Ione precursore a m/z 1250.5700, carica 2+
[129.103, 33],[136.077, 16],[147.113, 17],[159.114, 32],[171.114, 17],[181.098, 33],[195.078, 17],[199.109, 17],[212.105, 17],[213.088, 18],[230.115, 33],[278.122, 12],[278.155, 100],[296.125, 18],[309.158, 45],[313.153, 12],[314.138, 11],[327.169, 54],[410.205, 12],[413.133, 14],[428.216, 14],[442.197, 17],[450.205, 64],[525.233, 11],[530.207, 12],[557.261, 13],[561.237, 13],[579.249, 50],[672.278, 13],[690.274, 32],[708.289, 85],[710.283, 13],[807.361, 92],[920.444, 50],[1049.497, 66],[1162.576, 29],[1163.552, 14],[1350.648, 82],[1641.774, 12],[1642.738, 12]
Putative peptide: SVDPTQTEYQGMIEIVEEGDMK with an M+1 precursor
P(correct): 0.75
Also possible: SVDPTQ[Deamidated]TEYQGMIEIVEEGDMK, 0.10; SVDPTQTEYQ[Deamidated]GMIEIVEEGDMK, 0.05
Taxon: Homo sapiens
Neutral mass: 2499.125 Da (M+1 peak)
Peak labels (first sequence):
- 147.113: y1 +K
- 278.155: y2 +M
- 450.205: y4 +GD
- 579.249: y5 +E
- 708.289: y6 +E
- 807.361: y7 +V
- 920.444: y8 +I
- 1049.497: y9 +E
- 1162.576: y10 +I
- 1350.648: y12 +GM
- 1641.774: y14 +YQ
- 129.103: y1-H2O
- 561.237: y5-H2O
- 690.274: y6-H2O
- 159.114: a2
- 171.114: internal PT-CO
- 181.098: internal PT-H2O
- 199.109: internal PT
- 212.105: internal TQ-H2O
- 213.088: internal DP
- 230.115: internal TQ
- 296.125: internal DPT-H2O
- 309.158: internal PTQ-H2O
- 314.138: internal DPT
- 327.169: internal PTQ
- 428.216: internal PTQT
- 442.197: internal DPTQ
- 557.261: internal PTQTE
- 136.077: Imm-Y

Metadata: The sample under study is from Homo sapiens. For digestion, trypsin was used. Frag. method: HCD.